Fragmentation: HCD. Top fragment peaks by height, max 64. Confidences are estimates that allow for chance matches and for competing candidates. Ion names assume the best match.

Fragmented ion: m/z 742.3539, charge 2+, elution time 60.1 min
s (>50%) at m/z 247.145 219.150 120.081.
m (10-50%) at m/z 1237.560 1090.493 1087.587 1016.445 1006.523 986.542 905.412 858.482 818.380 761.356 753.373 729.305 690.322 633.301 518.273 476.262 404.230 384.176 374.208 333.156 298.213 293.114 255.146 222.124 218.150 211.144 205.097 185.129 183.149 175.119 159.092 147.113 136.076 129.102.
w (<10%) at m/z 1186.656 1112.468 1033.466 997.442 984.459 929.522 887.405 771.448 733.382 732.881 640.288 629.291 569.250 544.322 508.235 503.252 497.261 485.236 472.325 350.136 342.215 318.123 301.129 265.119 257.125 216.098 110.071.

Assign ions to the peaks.
y1 +K (147.113) | y2 +A (218.150) | y3 +W (404.230) | y4 +N (518.273) | y5 +N[+0.9840] (633.301) | y6 +G (690.322) | y7 +A (761.356) | y8 +G (818.380) | y9 +S (905.412) | y10 +Q (1033.466) | y11 +G (1090.493) | y12 +F (1237.560) | b2 +FV (247.145) | y1-H2O (129.102) | y9-H2O (887.405) | y10-NH3 (1016.445) | y10-H2O++ (508.235) | a2 (219.150) | internal FG (205.097) | internal QS (216.098) | internal NW (301.129) | internal FGQ (333.156) | imm(F) (120.081) | imm(W) (159.092)

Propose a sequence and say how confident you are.
FVFGQSGAGN[+0.9840]NWAK (prob. 85%); FVFGQSGAGNN[+0.9840]WAK (prob. 10%)

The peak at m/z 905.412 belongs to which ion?
Peak m/z 905.412 -> y9: the last 9 residues (SGAGNNWAK), charge 1+.

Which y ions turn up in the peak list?
y1, y2, y3, y4, y5, y6, y7, y8, y9, y10, y11 and y12.